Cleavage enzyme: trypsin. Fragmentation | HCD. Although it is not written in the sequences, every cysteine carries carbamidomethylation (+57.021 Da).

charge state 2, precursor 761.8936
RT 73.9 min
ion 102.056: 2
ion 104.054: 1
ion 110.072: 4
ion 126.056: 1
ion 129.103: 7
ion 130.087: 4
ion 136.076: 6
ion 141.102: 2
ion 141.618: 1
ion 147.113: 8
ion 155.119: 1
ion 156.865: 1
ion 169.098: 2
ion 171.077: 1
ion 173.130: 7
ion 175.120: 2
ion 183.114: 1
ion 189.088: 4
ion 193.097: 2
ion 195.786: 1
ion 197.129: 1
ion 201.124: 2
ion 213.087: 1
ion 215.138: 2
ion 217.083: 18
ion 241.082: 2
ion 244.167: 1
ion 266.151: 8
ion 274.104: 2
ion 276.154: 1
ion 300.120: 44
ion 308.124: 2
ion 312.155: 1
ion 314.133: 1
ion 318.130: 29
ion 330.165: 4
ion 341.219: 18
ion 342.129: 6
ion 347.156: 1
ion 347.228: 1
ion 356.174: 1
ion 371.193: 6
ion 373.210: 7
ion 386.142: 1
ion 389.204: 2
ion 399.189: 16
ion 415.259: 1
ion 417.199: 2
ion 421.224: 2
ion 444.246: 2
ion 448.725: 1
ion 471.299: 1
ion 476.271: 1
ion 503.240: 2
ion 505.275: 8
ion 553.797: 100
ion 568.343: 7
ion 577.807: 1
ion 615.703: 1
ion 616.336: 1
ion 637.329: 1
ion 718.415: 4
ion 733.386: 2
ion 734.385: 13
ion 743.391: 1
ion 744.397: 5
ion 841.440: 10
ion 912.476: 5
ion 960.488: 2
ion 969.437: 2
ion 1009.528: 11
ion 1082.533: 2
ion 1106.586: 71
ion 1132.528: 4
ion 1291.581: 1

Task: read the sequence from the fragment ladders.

For precursor m/z 761.8936 and charge 2+: neutral mass 1521.773 Da.

y series (read from the C-terminus; start 19.018, water plus a proton):
y1 147.113: +128.095 = K
y2 276.154: +129.041 = E
y3 373.210: +97.056 = P
y4 444.246: +71.036 = A
y ion 744.397: +300.151 = an open gap
y ion 841.440: +97.043 = P
y ion 912.476: +71.036 = A
y ion 1009.528: +97.052 = P
y ion 1106.586: +97.058 = P
Taking the last y ion from MH+ leaves 416.19 = an open gap

b ions, from the N-terminus, starting at a proton (1.007):
b2 217.083: +216.076 = tentatively D + T, or E + S, order unknown
b3 318.130: +101.047 = T
b4 417.199: +99.069 = V

That gives <gap 216.076>TVPPAP<gap 300.151>APEK; these steps do not settle the rest.

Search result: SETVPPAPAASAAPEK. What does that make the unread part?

- SE: calculated 216.075, observed 216.076
- AASA: calculated 300.143, observed 300.151
The peptide's calculated mass is 1521.767 Da.

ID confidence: very high, 99%
Marked peaks: 102.056 is immonium E, 129.103 is y1-H2O, 130.087 is y1-NH3, 141.102 is PA-CO internal, 147.113 is y1, 169.098 is PA internal, 173.130 is TV-CO internal, 183.114 is TV-H2O internal, 189.088 is a2, 197.129 is VP internal, 201.124 is TV internal, 217.083 is b2, 266.151 is PPA internal, 276.154 is y2, 300.120 is b3-H2O, 312.155 is ETV-H2O internal, 318.130 is b3, 330.165 is ETV internal, 373.210 is y3, 389.204 is a4, 399.189 is b4-H2O, 417.199 is b4, 421.224 is y9²⁺, 444.246 is y4, 505.275 is y11²⁺, 553.797 is y12²⁺, 744.397 is y8, 841.440 is y9, 912.476 is y10, 1009.528 is y11, 1106.586 is y12